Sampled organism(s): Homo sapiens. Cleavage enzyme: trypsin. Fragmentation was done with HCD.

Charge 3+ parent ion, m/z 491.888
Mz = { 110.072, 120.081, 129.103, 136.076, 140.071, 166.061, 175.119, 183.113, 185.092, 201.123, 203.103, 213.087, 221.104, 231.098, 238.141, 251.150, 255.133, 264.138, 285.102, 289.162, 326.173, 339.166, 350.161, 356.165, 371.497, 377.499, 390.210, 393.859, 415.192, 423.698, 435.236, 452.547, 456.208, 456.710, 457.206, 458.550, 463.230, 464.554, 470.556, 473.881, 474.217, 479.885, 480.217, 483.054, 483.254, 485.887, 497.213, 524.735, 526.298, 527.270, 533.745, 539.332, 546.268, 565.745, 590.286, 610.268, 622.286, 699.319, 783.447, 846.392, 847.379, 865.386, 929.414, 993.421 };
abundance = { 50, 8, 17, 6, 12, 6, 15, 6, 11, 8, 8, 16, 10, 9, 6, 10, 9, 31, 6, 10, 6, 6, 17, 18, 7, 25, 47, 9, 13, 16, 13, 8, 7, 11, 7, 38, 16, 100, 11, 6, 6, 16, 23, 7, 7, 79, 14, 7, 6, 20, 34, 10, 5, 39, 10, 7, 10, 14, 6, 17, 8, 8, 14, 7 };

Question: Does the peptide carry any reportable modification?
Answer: Yes - oxidation on M5.

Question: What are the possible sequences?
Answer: ETIHM(ox)FGDHTNR
Estimated confidence: 0.99

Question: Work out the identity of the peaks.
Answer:
175.119 y1
289.162 y2
390.210 y3
527.270 y4
264.138 y4²⁺
699.319 y6
350.161 y6²⁺
846.392 y7
423.698 y7²⁺
993.421 y8
497.213 y8²⁺
565.745 y9²⁺
377.499 y9³⁺
622.286 y10²⁺
415.192 y10³⁺
231.098 b2
255.133 y4-H2O²⁺
533.745 y9-CH4SO²⁺
590.286 y10-CH4SO²⁺
213.087 b2-H2O
326.173 b3-H2O
463.230 b4-H2O
610.268 b5-H2O
203.103 a2
470.556 precursor-CH4SO³⁺
485.887 precursor-H2O³⁺
251.150 internal IH
285.102 internal HM(ox)
110.072 imm. H
120.081 imm. F